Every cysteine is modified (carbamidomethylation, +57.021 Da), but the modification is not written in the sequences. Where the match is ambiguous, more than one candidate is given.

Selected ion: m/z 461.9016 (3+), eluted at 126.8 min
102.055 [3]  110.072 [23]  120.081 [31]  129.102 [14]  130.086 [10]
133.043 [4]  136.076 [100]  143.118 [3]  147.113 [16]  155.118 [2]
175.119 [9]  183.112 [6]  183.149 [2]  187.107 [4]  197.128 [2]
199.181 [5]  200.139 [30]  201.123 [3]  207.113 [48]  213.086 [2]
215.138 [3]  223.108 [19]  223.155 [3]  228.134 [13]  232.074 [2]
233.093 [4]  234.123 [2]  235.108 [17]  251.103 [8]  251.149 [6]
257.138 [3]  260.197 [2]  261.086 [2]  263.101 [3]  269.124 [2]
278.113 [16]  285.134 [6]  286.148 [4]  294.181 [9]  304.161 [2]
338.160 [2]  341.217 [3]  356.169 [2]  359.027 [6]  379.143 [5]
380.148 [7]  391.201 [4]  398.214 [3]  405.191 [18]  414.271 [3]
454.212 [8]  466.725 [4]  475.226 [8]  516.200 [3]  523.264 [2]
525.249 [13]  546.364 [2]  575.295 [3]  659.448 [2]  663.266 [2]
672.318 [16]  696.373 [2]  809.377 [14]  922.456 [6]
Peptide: AYNLLHFACFK
Estimated confidence: almost certain
Other contenders: nothing close
Mods: only the fixed ones
Calculated mass: 1382.6805 Da
Bond coverage: 8 of 10
Protein's organism: Caenorhabditis elegans
Assigned peaks:
102.055 [3][n/a]  110.072 [23][immonium H]  120.081 [31][immonium F]  129.102 [14][y1-H2O]  130.086 [10][y1-NH3]
133.043 [4][immonium C(cam)]  136.076 [100][immonium Y]  143.118 [3][n/a]  147.113 [16][y1]  155.118 [2][n/a]
175.119 [9][n/a]  183.112 [6][n/a]  183.149 [2][n/a]  187.107 [4][n/a]  197.128 [2][n/a]
199.181 [5][n/a]  200.139 [30][internal-NL-CO]  201.123 [3][n/a]  207.113 [48][a2]  213.086 [2][n/a]
215.138 [3][n/a]  223.108 [19][n/a]  223.155 [3][internal-LH-CO]  228.134 [13][internal-NL]  232.074 [2][internal-AC]
233.093 [4][n/a]  234.123 [2][n/a]  235.108 [17][b2]  251.103 [8][n/a]  251.149 [6][internal-LH]
257.138 [3][internal-HF-CO]  260.197 [2][n/a]  261.086 [2][n/a]  263.101 [3][n/a]  269.124 [2][n/a]
278.113 [16][internal-YN]  285.134 [6][internal-HF]  286.148 [4][n/a]  294.181 [9][y2]  304.161 [2][n/a]
338.160 [2][n/a]  341.217 [3][internal-NLL]  356.169 [2][internal-HFA]  359.027 [6][n/a]  379.143 [5][internal-FAC]
380.148 [7][n/a]  391.201 [4][n/a]  398.214 [3][n/a]  405.191 [18][y6 2+]  414.271 [3][n/a]
454.212 [8][y3]  466.725 [4][n/a]  475.226 [8][n/a]  516.200 [3][internal-HFAC]  523.264 [2][n/a]
525.249 [13][y4]  546.364 [2][n/a]  575.295 [3][y9 2+]  659.448 [2][n/a]  663.266 [2][n/a]
672.318 [16][y5]  696.373 [2][n/a]  809.377 [14][y6]  922.456 [6][y7]

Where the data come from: Species in the dataset: Caenorhabditis elegans and Homo sapiens. Digestion was done with trypsin. Recorded with HCD fragmentation (instrument: Q Exactive HF).